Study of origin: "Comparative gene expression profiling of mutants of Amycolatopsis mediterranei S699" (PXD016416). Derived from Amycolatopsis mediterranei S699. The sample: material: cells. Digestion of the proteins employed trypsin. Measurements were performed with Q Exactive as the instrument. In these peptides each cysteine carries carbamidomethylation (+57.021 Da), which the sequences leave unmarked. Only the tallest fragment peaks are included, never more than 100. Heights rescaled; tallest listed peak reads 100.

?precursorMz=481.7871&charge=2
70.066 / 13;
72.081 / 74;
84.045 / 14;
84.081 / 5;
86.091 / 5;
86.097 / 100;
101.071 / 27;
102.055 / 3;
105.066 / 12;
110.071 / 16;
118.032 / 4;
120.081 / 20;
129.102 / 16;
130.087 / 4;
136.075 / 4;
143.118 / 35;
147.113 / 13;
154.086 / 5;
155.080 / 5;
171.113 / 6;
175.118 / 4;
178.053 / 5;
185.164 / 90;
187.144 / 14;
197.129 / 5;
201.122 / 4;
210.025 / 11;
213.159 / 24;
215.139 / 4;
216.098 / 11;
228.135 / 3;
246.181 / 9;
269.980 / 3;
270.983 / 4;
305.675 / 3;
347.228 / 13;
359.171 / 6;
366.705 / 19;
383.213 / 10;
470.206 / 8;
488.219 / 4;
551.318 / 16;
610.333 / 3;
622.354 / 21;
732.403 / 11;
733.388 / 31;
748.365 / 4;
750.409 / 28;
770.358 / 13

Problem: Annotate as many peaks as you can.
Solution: {"y(1)": 147.11, "y(2)": 246.18, "y(3)": 347.23, "y(5)": 551.32, "y(6)": 622.35, "y(7)": 750.41, "b(2)": 213.16, "y(1)-18": 129.10, "y(1)-17": 130.09, "y(7)-18": 732.40, "y(7)-17": 733.39, "y(7)-18^2": 366.71, "a(2)": 185.16, "int. TV": 201.12, "int. VQ": 228.14, "imm(V)": 72.08, "imm(Q-17)": 84.05, "imm(K-17)": 84.08, "imm(L/I)": 86.10, "imm(Q)": 101.07, "imm(F)": 120.08}

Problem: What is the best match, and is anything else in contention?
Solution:
1. LVQAGFTVK, confident

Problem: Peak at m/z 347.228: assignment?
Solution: The signal at m/z 347.228 is annotated y(3): the last 3 residues (TVK), charge 1+.